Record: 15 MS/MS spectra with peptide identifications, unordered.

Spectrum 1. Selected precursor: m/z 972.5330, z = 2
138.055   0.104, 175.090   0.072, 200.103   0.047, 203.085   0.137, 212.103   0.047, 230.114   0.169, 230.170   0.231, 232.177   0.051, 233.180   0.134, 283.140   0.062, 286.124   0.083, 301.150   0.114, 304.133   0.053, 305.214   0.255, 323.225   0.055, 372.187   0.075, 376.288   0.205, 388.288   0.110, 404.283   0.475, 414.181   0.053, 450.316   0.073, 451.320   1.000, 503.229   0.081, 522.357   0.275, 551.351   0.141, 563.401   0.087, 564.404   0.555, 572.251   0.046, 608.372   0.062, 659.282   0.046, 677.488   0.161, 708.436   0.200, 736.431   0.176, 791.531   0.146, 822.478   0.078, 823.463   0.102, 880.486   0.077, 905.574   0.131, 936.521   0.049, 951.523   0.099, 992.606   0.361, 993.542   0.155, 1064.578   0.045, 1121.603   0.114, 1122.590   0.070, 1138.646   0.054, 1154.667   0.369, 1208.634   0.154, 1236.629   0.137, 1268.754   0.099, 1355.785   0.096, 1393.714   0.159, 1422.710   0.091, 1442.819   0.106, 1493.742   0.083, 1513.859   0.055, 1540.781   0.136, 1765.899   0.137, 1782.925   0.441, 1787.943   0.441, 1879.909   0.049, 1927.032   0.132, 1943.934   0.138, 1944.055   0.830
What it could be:
1) (tmtpro)-VFGQSGAGNNWAK(tmtpro) | confident
Precursor error: +0.2 ppm
Backbone bonds with an ion: 12 of 12
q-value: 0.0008
Marked peaks:
ion	m/z
whole tag	305.214
a1	376.288
b1	404.283
y1	451.320
y2	522.357
b2	551.351
b3	608.372
y3	708.436
b4	736.431
y4	822.478
b5	823.463
b6	880.486
y5	936.521
b7	951.523
y6	993.542
y7	1064.578
y8	1121.603
b9	1122.590
y9	1208.634
b10	1236.629
y11	1393.714
b11	1422.710
b12	1493.742
y12	1540.781
parent	1944.055

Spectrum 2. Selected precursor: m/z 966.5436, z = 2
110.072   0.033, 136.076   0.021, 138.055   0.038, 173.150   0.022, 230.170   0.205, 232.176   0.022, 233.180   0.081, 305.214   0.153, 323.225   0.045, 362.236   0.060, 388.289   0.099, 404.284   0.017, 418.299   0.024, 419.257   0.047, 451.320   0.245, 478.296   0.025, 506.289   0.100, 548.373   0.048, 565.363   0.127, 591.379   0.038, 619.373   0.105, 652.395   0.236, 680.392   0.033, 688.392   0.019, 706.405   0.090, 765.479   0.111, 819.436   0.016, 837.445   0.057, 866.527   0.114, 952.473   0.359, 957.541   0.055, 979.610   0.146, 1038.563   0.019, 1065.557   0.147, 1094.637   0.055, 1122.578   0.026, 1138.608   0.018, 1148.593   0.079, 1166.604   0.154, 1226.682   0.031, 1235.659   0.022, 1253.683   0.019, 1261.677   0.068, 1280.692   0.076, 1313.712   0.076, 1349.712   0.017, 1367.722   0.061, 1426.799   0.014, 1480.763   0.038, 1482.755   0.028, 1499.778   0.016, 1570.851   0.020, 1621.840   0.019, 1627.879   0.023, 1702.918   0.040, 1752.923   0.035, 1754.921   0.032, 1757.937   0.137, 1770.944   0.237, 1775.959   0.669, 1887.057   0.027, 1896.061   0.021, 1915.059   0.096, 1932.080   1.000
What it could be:
1) (tmtpro)-GGSLSMDLTLSNK(tmtpro) with an M+1 precursor | confident
Backbone bonds with an ion: 12 of 12
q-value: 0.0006
Protein match: AP-1 complex subunit beta-1-like (LOC103051159, A0A9F2WMA2)
Marked peaks:
ion	m/z
whole tag	305.214
b1	362.236
b2	419.257
y1	451.320
a3	478.296
b3	506.289
y2	565.363
a4	591.379
b4	619.373
y3	652.395
b5-H2O	688.392
b5	706.405
y4	765.479
b6-H2O	819.436
b6	837.445
y5	866.527
b7	952.473
y6	979.610
b8	1065.557
y7	1094.637
a9	1138.608
b9-H2O	1148.593
b9	1166.604
b10-H2O	1261.677
b12	1480.763

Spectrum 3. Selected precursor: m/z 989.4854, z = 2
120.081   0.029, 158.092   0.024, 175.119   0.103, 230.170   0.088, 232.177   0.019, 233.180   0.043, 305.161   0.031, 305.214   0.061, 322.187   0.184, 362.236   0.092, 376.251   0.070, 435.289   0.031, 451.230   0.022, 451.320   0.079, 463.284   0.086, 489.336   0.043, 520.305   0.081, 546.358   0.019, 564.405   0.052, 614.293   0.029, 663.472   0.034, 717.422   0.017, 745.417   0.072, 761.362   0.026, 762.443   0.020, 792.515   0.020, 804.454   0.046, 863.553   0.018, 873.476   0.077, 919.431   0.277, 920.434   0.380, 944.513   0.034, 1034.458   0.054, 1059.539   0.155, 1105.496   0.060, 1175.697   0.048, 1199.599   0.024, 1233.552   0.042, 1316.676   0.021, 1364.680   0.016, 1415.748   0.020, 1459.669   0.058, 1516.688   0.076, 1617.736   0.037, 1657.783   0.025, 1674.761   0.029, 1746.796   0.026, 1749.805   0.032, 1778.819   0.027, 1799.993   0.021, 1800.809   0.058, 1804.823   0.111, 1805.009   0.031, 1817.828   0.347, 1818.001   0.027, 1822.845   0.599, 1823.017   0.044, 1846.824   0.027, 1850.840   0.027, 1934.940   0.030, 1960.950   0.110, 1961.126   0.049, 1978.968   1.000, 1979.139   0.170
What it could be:
1) (tmtpro)-GTGPQQADGTFYEFR | confident
Precursor error: +0.5 ppm
Backbone bonds with an ion: 12 of 14
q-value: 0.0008
Protein match: Protein NipSnap homolog 3A isoform X1 (NIPSNAP3A, A0A9F2QUZ6)
Marked peaks:
ion	m/z
immonium F	120.081
y1-NH3	158.092
y1	175.119
y2-NH3	305.161
whole tag	305.214
y2	322.187
b1	362.236
a2	435.289
y3	451.230
b2	463.284
b3	520.305
y4	614.293
a5	717.422
b5	745.417
y5	761.362
b6	873.476
y7	919.431
b7	944.513
y8	1034.458
b8	1059.539
y9	1105.496
b10-H2O	1199.599
y10	1233.552
b11	1364.680

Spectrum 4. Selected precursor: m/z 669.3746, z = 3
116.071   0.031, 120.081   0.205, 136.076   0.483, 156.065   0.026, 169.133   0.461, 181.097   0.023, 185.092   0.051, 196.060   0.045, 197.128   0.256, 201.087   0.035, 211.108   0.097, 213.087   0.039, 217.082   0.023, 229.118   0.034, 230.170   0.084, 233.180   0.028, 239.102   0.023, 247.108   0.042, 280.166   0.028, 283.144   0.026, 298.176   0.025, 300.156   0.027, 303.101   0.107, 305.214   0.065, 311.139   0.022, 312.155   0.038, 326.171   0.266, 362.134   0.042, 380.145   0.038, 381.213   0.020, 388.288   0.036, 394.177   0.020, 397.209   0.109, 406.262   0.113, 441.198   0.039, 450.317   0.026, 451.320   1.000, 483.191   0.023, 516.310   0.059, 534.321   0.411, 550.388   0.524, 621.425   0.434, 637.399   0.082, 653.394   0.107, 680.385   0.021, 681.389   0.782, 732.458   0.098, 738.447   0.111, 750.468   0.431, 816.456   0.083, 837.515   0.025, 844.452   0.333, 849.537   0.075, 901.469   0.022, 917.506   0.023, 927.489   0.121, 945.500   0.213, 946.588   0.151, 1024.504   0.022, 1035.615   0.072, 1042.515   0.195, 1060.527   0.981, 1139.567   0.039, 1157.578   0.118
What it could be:
1) (tmtpro)-TQFYTDPVEAVK(tmtpro) | confident
Precursor error: +0.1 ppm
Backbone bonds with an ion: 11 of 11
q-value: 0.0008
Protein match: Succinyl-CoA:3-ketoacid-coenzyme A transferase (OXCT1, A0A9F2KWL1)
Marked peaks:
ion	m/z
immonium F	120.081
immonium Y	136.076
internal PV-CO	169.133
internal DP-CO	185.092
internal PV	197.128
internal EA	201.087
internal VE-H2O	211.108
internal DP	213.087
internal TD	217.082
internal VE	229.118
internal FY-CO	283.144
internal VEA	300.156
whole tag	305.214
internal FY	311.139
internal DPV	312.155
internal PVE	326.171
internal YTD-H2O	362.134
internal YTD	380.145
internal PVEA	397.209
b1	406.262
internal DPVE	441.198
y1	451.320
b2-H2O	516.310
b2	534.321
y2	550.388
y3	621.425
a3	653.394
b3	681.389
y4-H2O	732.458
y4	750.468
a4	816.456
b4	844.452
y5	849.537
a5	917.506
b5-H2O	927.489
b5	945.500
y6	946.588
b6-H2O	1042.515
b6	1060.527
b7-H2O	1139.567
b7	1157.578

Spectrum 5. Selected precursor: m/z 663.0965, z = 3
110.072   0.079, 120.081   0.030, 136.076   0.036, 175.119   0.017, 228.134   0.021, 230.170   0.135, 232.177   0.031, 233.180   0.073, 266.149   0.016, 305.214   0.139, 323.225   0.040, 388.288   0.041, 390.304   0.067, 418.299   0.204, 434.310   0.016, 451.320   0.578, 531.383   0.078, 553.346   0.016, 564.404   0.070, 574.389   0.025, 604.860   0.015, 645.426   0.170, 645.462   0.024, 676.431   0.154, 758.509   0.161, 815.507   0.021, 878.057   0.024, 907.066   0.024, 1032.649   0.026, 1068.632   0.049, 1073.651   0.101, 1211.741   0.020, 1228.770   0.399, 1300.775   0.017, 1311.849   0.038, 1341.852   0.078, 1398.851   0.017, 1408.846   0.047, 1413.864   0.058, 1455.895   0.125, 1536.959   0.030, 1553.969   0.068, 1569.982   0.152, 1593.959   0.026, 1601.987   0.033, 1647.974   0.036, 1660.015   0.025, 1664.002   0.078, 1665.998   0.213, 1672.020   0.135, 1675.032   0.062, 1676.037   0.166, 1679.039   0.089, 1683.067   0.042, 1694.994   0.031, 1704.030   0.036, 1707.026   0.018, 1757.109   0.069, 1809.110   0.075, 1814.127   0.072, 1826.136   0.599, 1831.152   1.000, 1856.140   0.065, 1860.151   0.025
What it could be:
1) (tmtpro)-LLNLPVSLRPQK(tmtpro) with an M+1 precursor | confident
Backbone bonds with an ion: 7 of 11
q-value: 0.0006
Protein match: Trafficking protein particle complex subunit 9 (TRAPPC9, A0A9F5MVL9)
Marked peaks:
ion	m/z
whole tag	305.214
a1	390.304
b1	418.299
y1	451.320
b2	531.383
internal PVSLR	553.346
b3	645.426
y3	676.431
b4	758.509
y4-NH3	815.507
y6	1032.649
y8-NH3	1211.741
y8	1228.770
y9	1341.852
y10	1455.895

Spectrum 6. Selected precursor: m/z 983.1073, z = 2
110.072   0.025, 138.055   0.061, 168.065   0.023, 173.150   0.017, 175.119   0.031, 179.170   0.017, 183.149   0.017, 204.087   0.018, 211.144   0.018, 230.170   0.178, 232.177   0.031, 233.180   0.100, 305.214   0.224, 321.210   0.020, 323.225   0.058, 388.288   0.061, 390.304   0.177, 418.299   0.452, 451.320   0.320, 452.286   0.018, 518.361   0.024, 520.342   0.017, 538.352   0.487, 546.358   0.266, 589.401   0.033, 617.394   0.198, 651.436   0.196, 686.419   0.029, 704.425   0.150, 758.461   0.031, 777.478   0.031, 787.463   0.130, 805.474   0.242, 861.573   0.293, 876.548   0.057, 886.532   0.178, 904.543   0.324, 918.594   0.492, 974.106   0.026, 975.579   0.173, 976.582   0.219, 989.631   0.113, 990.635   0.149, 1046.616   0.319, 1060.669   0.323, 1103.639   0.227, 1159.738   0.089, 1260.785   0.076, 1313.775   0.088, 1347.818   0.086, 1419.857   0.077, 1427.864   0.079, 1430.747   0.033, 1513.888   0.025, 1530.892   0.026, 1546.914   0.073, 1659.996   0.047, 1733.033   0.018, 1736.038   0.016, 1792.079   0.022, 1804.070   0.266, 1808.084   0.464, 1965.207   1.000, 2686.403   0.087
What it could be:
1) (tmtpro)-IQASTVAAGPLISK(tmtpro) with an M+1 precursor | confident
Backbone bonds with an ion: 12 of 13
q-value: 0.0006
Protein match: Nucleolar and coiled-body phosphoprotein 1 isoform X1 (LOC103051274, A0A9F5IX67)
Marked peaks:
ion	m/z
internal PL-CO	183.149
internal PL	211.144
whole tag	305.214
a1	390.304
b1	418.299
y1	451.320
a2	518.361
y2-H2O	520.342
y2	538.352
b2	546.358
a3	589.401
b3	617.394
y3	651.436
b4-H2O	686.419
b4	704.425
a5	777.478
b5-H2O	787.463
b5	805.474
y5	861.573
a6	876.548
b6-H2O	886.532
b6	904.543
y6	918.594
b7	975.579
b7 iso1	976.582
y7	989.631
y7 iso1	990.635
b8	1046.616
y8	1060.669
b9	1103.639
y9	1159.738
y10	1260.785
b11	1313.775
y11	1347.818
b13	1513.888
y13	1546.914

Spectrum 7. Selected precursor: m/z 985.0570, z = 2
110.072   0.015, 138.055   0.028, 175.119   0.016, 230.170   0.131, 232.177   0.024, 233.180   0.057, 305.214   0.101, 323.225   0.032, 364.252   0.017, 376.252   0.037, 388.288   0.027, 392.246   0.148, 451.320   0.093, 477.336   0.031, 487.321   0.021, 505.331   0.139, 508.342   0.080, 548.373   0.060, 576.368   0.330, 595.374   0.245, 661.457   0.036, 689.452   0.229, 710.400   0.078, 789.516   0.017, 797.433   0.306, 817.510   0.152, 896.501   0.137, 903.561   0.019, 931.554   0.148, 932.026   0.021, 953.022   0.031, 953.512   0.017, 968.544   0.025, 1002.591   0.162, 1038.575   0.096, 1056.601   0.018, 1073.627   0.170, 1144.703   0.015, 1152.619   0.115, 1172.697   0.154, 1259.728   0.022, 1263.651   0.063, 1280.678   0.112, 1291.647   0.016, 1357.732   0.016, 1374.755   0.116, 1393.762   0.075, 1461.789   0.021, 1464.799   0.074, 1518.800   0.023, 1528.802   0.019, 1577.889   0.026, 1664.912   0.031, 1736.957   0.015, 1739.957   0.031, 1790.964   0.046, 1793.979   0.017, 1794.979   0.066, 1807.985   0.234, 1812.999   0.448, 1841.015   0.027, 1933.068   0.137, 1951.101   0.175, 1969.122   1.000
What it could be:
1) (tmtpro)-SLAIQNAAVSDSGK(tmtpro) | fairly confident
Precursor error: -7.2 ppm
Backbone bonds with an ion: 13 of 13
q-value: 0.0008
Protein match: Titin (TTN, A0A9F5I8Y1)
Marked peaks:
ion	m/z
whole tag	305.214
a1	364.252
b1	392.246
y1	451.320
a2	477.336
b2-H2O	487.321
b2	505.331
y2	508.342
a3	548.373
b3	576.368
y3	595.374
a4	661.457
b4	689.452
y4	710.400
a5	789.516
y5	797.433
b5	817.510
y6	896.501
a6	903.561
b6	931.554
b7	1002.591
y8	1038.575
b8-NH3	1056.601
b8	1073.627
a9	1144.703
y9	1152.619
b9	1172.697
b10	1259.728
y10-NH3	1263.651
y10	1280.678
b11-NH3	1357.732
b11	1374.755
y11	1393.762
b12	1461.789
y12	1464.799
b13	1518.800
y13	1577.889
parent	1969.122

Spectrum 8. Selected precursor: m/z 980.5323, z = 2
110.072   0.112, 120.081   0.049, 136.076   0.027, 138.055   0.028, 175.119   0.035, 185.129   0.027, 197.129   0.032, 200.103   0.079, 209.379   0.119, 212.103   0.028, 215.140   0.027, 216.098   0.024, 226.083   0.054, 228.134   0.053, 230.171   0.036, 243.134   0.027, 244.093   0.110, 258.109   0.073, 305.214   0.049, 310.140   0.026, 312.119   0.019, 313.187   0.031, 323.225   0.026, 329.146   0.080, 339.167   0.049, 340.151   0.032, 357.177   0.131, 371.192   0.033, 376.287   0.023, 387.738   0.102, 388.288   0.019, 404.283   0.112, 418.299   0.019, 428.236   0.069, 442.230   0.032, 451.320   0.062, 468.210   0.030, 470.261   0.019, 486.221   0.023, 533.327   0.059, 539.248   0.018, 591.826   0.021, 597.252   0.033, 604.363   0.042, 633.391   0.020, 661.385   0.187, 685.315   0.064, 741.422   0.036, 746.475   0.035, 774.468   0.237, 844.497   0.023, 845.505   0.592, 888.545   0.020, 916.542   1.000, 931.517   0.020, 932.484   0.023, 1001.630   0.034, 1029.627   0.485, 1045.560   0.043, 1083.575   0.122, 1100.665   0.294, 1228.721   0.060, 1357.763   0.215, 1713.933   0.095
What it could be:
1) (tmtpro)-VEQIAAIAQELNELD | confident
Precursor error: +0.8 ppm
Backbone bonds with an ion: 11 of 14
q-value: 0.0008
Marked peaks:
ion	m/z
internal IA	185.129
internal AQ	200.103
internal EL-CO	215.140
internal NE-CO	216.098
internal NE-H2O	226.083
internal LN	228.134
internal EL	243.134
internal NE	244.093
internal EQ	258.109
whole tag	305.214
internal QIA	313.187
internal AQE	329.146
internal ELN-H2O	339.167
internal ELN	357.177
internal EQI	371.192
a1	376.287
b1	404.283
internal EQIA	442.230
internal LNEL	470.261
internal ELNE	486.221
b2	533.327
a3	633.391
b3	661.385
a4	746.475
b4	774.468
b5	845.505
a6	888.545
b6	916.542
a7	1001.630
b7	1029.627
b8	1100.665
b9	1228.721
b10	1357.763
b13	1713.933

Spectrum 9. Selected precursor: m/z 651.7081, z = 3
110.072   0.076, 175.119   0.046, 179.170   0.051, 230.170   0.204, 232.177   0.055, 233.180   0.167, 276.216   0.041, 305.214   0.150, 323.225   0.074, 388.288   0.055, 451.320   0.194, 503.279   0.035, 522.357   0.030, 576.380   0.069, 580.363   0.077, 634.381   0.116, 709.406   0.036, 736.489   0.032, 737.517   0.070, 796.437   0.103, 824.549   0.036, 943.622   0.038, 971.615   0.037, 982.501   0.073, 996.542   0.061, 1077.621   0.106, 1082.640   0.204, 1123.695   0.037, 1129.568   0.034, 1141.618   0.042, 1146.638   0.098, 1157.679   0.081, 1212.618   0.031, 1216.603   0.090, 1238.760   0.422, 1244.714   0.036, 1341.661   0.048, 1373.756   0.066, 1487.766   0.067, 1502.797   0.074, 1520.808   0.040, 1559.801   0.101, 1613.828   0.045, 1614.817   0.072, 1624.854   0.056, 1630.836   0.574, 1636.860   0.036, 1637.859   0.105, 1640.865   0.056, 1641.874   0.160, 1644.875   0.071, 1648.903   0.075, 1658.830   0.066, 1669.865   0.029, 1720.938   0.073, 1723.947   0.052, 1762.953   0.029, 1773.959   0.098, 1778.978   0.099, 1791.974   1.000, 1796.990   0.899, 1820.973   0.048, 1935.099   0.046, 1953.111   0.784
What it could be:
1) (tmtpro)-K(tmtpro)SFGESEEK(tmtpro) | fairly confident
Precursor error: -0.6 ppm
Backbone bonds with an ion: 7 of 8
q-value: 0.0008
Protein match: Adipogenesis regulatory factor (ADIRF, A0A9F2REE8)
Marked peaks:
ion	m/z
whole tag	305.214
y1	451.320
y2	580.363
y3	709.406
b1	737.517
y4	796.437
b2	824.549
a3	943.622
b3	971.615
y6	982.501
y7	1129.568
b5	1157.679
y8	1216.603
b6	1244.714
b7	1373.756
b8	1502.797
parent	1953.111

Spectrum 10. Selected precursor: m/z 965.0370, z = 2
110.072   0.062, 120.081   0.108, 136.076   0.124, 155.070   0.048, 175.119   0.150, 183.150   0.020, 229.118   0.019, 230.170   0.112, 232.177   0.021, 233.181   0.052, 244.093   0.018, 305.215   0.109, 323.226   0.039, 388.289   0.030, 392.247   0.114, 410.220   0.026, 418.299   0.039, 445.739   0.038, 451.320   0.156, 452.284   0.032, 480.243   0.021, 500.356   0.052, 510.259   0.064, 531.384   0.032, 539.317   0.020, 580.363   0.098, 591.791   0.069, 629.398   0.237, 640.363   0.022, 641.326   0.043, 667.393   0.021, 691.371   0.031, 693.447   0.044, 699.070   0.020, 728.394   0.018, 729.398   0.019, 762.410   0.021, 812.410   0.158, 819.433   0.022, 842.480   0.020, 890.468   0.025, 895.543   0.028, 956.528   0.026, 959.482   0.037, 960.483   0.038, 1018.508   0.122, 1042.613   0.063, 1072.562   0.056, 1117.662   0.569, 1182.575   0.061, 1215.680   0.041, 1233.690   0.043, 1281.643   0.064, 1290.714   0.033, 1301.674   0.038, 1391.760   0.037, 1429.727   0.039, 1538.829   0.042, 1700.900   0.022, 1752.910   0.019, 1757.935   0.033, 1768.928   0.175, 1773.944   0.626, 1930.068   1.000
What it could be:
1) (tmtpro)-SFTGN(deam)FIIDEVLLR | confident
Precursor error: +0.8 ppm
Backbone bonds with an ion: 9 of 13
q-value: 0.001
Protein match: Hydroxysteroid dehydrogenase-like protein 2 (HSDL2, A0A9F2QBS9)
Marked peaks:
ion	m/z
immonium F	120.081
y1	175.119
whole tag	305.215
b1	392.247
y4	500.356
b2	539.317
y5	629.398
b3	640.363
b5	812.410
parent-NH3 2+	956.528
b6	959.482
b6 iso1	960.483
b7	1072.562
y9	1117.662
b10	1429.727

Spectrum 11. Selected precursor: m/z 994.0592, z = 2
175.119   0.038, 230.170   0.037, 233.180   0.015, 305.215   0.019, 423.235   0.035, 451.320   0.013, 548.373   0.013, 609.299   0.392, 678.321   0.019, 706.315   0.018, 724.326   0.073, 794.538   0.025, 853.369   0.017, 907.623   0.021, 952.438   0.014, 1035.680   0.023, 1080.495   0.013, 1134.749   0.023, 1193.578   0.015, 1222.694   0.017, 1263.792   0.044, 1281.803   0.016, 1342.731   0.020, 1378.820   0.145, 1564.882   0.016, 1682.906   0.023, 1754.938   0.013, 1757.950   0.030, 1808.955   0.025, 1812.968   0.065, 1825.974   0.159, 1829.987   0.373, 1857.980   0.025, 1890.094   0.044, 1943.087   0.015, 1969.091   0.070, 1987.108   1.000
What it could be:
1) (tmtpro)-GK(tmtpro)LQVEN(deam)GEFTR | confident
Precursor error: +0.4 ppm
Backbone bonds with an ion: 8 of 11
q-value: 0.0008
Protein match: Myosin heavy chain, cardiac muscle isoform isoform X3 (LOC103050634, A0A9F2QWV4)
Marked peaks:
ion	m/z
y1	175.119
whole tag	305.215
y3	423.235
y5	609.299
y6-H2O	706.315
y6	724.326
b2	794.538
y7	853.369
b3	907.623
y8	952.438
b4	1035.680
y9	1080.495
b5	1134.749
y10	1193.578
b6	1263.792
b7	1378.820
b9	1564.882
parent	1987.108

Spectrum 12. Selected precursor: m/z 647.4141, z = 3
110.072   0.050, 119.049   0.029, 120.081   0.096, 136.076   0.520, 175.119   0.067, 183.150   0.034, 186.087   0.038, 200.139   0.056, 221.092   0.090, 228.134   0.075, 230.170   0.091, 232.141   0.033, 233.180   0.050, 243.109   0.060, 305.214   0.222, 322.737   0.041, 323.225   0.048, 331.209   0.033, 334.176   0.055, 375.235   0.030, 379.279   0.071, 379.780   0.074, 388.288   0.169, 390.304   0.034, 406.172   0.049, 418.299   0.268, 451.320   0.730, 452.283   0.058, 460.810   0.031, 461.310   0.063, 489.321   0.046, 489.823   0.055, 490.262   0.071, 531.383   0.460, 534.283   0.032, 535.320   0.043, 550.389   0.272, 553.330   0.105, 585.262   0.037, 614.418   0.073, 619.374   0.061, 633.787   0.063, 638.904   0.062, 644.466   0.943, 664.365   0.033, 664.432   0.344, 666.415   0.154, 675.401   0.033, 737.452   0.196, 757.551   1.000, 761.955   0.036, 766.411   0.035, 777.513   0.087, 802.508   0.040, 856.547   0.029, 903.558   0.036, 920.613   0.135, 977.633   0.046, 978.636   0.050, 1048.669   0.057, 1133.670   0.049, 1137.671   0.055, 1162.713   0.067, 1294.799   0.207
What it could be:
1) (tmtpro)-LLILYGANLNVK(tmtpro) with an M+1 precursor | confident
Backbone bonds with an ion: 11 of 11
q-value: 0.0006
Protein match: Ankyrin repeat domain-containing protein 1 (ANKRD1, A0A9F2MYA0)
Marked peaks:
ion	m/z
immonium Y	136.076
internal AN	186.087
internal NL-CO	200.139
internal YG	221.092
internal NL	228.134
internal GAN	243.109
whole tag	305.214
internal LYG	334.176
a1	390.304
internal YGAN	406.172
b1	418.299
y1	451.320
b2	531.383
y2	550.389
b3	644.466
y3	664.432
b4	757.551
y4	777.513
b5	920.613
b6	977.633
b6 iso1	978.636
b7	1048.669
b8	1162.713

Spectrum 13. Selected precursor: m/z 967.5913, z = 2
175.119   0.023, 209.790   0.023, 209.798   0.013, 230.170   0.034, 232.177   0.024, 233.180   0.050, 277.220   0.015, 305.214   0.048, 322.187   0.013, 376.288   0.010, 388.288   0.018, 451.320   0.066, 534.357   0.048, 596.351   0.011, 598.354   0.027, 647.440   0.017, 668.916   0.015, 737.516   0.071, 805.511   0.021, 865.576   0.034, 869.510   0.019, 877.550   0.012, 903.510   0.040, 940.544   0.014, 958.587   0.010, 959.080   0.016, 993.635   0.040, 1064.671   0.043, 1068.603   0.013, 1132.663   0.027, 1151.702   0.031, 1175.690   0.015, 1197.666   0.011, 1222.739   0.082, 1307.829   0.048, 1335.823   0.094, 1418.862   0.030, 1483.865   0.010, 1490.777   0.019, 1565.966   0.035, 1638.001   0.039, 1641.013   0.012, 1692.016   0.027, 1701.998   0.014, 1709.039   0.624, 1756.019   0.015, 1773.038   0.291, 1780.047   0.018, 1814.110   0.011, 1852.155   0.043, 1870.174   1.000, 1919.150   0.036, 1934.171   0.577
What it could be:
1) (tmtpro)-K(tmtpro)QQASAIM(ox)K(tmtpro) with an M+1 precursor | fairly confident
Backbone bonds with an ion: 8 of 8
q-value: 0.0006
Protein match: Myozenin-2 (MYOZ2, A0A9F2R268)
Marked peaks:
ion	m/z
whole tag	305.214
y1	451.320
y2-CH4SO	534.357
y2	598.354
y3-CH4SO	647.440
b1	737.516
y5-CH4SO	805.511
b2	865.576
y5	869.510
y6	940.544
b3	993.635
b4	1064.671
y7	1068.603
y8-CH4SO	1132.663
b5	1151.702
b6	1222.739
a7	1307.829
b7	1335.823
b8-CH4SO	1418.862

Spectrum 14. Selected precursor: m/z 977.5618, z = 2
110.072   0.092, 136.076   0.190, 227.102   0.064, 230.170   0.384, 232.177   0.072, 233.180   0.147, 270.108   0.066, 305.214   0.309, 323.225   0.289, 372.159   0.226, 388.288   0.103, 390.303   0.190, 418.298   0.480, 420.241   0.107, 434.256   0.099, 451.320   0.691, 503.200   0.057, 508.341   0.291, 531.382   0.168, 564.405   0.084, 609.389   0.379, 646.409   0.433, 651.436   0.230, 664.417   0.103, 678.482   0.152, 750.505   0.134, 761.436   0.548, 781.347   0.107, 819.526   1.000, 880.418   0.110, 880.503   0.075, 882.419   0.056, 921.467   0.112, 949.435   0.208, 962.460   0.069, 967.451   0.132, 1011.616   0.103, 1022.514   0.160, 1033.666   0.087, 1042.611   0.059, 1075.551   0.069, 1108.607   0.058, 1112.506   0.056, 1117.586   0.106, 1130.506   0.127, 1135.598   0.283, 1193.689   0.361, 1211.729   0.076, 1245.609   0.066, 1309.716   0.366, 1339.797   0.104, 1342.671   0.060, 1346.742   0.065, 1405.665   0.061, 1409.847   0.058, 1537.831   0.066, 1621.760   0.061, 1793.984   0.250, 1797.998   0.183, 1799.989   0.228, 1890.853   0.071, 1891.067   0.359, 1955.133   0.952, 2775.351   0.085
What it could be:
1) (tmtpro)-ILDN(deam)C(cam)TLPITGK(tmtpro) | confident
Precursor error: -0.6 ppm
Backbone bonds with an ion: 10 of 11
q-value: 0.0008
Protein match: Succinyl-CoA:3-ketoacid-coenzyme A transferase (OXCT1, A0A9F2KWL1)
Marked peaks:
ion	m/z
whole tag	305.214
a1	390.303
b1	418.298
y1	451.320
y2	508.341
b2	531.382
y3	609.389
b3	646.409
b4	761.436
y5	819.526
b5	921.467
b6	1022.514
y7	1033.666
b7-H2O	1117.586
b7	1135.598
y8	1193.689

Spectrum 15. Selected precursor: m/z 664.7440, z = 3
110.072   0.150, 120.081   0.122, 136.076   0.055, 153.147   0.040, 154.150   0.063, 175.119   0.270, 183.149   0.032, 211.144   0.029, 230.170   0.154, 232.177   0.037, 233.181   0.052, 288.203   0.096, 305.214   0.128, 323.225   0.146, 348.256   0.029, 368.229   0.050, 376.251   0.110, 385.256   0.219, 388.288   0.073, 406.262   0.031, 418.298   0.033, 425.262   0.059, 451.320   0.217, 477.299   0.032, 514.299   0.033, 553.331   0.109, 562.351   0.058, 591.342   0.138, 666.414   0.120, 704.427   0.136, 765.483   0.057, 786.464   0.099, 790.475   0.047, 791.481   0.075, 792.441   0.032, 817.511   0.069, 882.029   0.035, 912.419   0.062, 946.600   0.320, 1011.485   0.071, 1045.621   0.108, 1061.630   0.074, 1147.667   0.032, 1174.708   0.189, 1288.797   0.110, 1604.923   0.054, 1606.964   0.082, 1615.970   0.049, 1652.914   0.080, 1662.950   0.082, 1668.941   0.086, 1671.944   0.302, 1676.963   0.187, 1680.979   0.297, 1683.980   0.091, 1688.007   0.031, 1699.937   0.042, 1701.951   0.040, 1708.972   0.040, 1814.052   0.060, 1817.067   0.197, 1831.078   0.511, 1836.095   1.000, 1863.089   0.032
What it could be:
1) (tmtpro)-ATNLLLDK(tmtpro)EPLR with an M+1 precursor | confident
Backbone bonds with an ion: 11 of 11
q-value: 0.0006
Protein match: Peroxiredoxin-5 (PRDX5, A0A9F2R2Y3)
Marked peaks:
ion	m/z
y1	175.119
y2	288.203
whole tag	305.214
a1	348.256
y3-NH3	368.229
b1	376.251
y3	385.256
b2	477.299
y4	514.299
b3	591.342
b4	704.427
b5	817.511
y5	946.600
b7	1045.621
y6	1061.630
y7	1174.708
b9	1606.964
y11	1615.970

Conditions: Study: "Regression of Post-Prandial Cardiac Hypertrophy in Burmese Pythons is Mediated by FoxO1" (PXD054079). The sample analysed here came from Python bivittatus. The proteins had been digested by trypsin. Mass spectrometer: Q Exactive HF-X. These are deconvoluted peaks, so an ion of higher charge, the precursor included, can appear at its 1+ m/z.